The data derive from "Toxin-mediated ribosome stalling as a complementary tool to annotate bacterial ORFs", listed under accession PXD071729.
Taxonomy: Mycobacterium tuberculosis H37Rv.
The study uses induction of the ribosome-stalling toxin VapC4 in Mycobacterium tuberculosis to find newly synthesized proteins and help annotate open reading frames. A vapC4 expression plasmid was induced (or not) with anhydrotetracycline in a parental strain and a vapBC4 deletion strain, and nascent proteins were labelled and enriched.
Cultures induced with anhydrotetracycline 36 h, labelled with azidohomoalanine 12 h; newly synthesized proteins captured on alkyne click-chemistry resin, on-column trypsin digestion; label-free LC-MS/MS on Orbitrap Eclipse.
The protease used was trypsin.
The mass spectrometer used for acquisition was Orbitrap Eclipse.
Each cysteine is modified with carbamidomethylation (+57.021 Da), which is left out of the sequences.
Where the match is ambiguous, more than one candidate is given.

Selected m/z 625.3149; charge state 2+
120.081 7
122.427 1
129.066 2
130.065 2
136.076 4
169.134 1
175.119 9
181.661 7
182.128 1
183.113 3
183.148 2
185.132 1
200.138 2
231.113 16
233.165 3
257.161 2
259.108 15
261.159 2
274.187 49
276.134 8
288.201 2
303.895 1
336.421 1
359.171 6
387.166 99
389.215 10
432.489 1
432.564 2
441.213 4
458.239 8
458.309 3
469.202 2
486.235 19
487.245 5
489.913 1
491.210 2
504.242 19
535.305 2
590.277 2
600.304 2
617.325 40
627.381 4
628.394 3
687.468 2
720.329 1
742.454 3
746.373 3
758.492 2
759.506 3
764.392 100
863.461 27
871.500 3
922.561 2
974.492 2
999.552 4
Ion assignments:
m/z 120.081: Imm-F
m/z 175.119: y(1)
m/z 231.113: a(2)
m/z 233.165: internal FL-CO
m/z 257.161: y(2)-NH3
m/z 259.108: b(2)
m/z 261.159: internal FL
m/z 274.187: y(2)
m/z 276.134: internal FQ
m/z 359.171: a(3)
m/z 387.166: b(3)
m/z 389.215: y(3)
m/z 458.239: a(4)
m/z 486.235: b(4)
m/z 491.210: internal FLDD
m/z 504.242: y(4)
m/z 600.304: y(5)-NH3
m/z 617.325: y(5)
m/z 764.392: y(6)
m/z 863.461: y(7)
m/z 974.492: y(8)-NH3
Peptide: [-17.0265]-QFQVFLDDVR - very strong, 99%
Monoisotopic mass: 1248.6139 Da
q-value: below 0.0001
Likely interfering peptide: GM[+15.9949]AFLDLIQEGNLGLIR, charge 3, m/z 626.01; its peaks: y(2) 288.201, y(4) 458.309, y(7) 742.454, y(8) 871.500, y(9) 999.552